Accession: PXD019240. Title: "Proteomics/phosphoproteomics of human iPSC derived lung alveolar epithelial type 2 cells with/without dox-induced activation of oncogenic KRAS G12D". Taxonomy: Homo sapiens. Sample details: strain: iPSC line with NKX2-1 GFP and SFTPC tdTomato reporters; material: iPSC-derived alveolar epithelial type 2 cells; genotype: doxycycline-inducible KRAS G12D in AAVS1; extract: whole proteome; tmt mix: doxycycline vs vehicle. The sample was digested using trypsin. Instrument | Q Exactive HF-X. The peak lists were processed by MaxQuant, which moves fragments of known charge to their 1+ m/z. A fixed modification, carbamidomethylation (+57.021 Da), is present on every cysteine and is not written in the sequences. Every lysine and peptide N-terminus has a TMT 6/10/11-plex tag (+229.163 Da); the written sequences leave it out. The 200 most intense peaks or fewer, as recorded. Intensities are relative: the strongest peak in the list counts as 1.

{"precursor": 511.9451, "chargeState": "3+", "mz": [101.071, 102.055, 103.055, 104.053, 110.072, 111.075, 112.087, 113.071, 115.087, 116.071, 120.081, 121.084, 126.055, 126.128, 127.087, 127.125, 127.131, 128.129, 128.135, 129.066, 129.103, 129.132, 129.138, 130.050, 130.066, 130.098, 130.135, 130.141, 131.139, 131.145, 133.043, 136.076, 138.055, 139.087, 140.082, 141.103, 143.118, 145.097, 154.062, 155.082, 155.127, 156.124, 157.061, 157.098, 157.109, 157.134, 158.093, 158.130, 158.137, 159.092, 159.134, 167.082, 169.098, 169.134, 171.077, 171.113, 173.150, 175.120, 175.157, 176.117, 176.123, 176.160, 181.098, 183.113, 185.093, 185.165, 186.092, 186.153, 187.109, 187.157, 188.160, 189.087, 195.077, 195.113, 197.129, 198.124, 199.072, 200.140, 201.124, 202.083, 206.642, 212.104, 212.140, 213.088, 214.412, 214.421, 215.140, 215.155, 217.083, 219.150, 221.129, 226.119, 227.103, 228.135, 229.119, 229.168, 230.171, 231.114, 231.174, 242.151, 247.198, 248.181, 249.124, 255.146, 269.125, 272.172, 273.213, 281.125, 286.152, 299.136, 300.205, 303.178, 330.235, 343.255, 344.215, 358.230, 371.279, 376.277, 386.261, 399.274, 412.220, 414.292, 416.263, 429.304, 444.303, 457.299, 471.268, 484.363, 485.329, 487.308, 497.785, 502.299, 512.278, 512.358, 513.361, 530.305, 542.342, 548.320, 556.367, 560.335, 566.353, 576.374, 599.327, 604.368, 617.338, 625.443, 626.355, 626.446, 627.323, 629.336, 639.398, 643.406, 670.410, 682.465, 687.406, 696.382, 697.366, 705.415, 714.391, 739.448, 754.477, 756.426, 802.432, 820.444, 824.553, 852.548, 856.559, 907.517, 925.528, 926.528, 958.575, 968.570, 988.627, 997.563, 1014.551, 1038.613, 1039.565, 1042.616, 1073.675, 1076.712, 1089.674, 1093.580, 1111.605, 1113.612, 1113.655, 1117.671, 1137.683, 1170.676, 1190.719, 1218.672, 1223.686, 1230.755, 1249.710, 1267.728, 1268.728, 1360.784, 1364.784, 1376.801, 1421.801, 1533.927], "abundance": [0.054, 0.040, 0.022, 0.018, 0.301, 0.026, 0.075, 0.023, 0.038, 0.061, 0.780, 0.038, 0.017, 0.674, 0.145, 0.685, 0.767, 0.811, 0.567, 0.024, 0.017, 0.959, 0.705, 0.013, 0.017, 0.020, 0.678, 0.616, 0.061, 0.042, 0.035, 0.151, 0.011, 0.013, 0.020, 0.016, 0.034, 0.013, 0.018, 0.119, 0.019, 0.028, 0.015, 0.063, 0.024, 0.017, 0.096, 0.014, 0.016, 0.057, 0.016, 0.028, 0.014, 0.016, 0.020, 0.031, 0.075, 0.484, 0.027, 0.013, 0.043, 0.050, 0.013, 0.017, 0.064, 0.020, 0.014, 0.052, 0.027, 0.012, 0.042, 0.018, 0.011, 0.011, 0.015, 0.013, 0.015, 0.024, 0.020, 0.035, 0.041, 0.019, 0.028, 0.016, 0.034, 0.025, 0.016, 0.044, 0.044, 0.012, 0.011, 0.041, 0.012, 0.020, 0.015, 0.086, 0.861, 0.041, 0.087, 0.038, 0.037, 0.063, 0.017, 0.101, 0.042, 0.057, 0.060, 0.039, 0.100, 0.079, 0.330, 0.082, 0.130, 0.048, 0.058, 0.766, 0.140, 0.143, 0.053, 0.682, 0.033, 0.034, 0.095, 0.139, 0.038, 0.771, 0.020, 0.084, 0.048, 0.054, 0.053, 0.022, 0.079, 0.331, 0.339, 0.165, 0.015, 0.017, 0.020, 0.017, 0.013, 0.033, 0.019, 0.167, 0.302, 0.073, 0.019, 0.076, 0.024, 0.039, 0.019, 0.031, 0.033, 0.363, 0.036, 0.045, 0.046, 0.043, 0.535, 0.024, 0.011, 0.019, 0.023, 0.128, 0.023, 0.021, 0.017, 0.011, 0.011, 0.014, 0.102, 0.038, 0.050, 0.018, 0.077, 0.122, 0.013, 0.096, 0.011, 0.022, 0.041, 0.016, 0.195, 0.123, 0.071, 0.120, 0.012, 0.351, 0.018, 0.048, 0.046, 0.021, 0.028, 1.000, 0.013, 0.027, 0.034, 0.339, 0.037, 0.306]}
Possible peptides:
1. QVFTDPSNLQR [0.99]
Precursor mass error: -1.0 ppm; Share of listed intensity explained: 56%; Cleavages seen: 10 of 10; Order not fixed by the main ion series: none
Fragment ions: 101.071 immonium Q; 112.087 immonium R-NH3; 120.081 immonium F; 121.084 immonium F isotope; 126.128 tag reporter; 127.125 tag reporter; 127.131 tag reporter; 128.129 tag reporter; 128.135 tag reporter; 129.132 tag reporter; 129.138 tag reporter; 130.135 tag reporter; 130.141 tag reporter; 131.139 tag reporter; 131.145 tag reporter; 157.109 y1-H2O; 158.093 y1-NH3; 175.120 y1; 176.123 y1 isotope; 230.171 cleaved tag; 231.174 cleaved tag isotope; 281.125 int. PSN-H2O; 286.152 y2-NH3; 299.136 int. PSN; 303.178 y2; 330.235 a1; 358.230 b1; 412.220 int. PSNL; 416.263 y3; 429.304 a2; 457.299 b2; 530.305 y4; 576.374 a3; 599.327 y5-H2O; 604.368 b3; 617.338 y5; 687.406 b4-H2O; 696.382 y6-H2O; 697.366 y6-NH3; 705.415 b4; 714.391 y6; 802.432 b5-H2O; 820.444 b5